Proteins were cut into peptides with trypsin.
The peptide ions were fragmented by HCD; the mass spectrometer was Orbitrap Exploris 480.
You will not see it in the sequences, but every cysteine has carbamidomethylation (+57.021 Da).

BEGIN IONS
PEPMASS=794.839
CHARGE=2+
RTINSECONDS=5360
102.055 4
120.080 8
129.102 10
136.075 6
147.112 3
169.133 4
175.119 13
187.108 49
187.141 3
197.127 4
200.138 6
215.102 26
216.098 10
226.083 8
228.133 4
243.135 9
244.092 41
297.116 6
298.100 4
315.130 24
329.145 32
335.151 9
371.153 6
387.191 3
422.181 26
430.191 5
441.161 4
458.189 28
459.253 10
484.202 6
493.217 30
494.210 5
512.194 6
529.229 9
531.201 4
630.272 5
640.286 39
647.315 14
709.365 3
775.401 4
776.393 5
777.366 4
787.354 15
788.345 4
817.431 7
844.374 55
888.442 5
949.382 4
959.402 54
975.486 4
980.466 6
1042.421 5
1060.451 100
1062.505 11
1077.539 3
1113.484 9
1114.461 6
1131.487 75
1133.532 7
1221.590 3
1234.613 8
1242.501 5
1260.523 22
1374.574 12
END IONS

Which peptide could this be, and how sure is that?
DVNEATDGFFASCR (high, 99%)

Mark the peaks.
175.119 (y1); 335.151 (y2); 422.181 (y3); 493.217 (y4); 640.286 (y5); 787.354 (y6); 844.374 (y7); 959.402 (y8); 1060.451 (y9); 1131.487 (y10); 1260.523 (y11); 1374.574 (y12); 215.102 (b2); 329.145 (b3); 458.189 (b4); 529.229 (b5); 630.272 (b6); 949.382 (b9); 1113.484 (y10-H2O); 1114.461 (y10-NH3); 441.161 (b4-NH3); 512.194 (b5-NH3); 187.108 (a2); 430.191 (a4); 216.098 (internal-NE-CO); 226.083 (internal-NE-H2O); 244.092 (internal-NE); 297.116 (internal-NEA-H2O); 315.130 (internal-NEA); 102.055 (imm(E)); 120.080 (imm(F))

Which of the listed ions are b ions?
b2, b3, b4, b5, b6 and b9.

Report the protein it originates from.
Transmembrane protein (RL0018, Q1MND9, Rhizobium johnstonii), residues 49 to 62 (not unique: other genes encoding it, 1).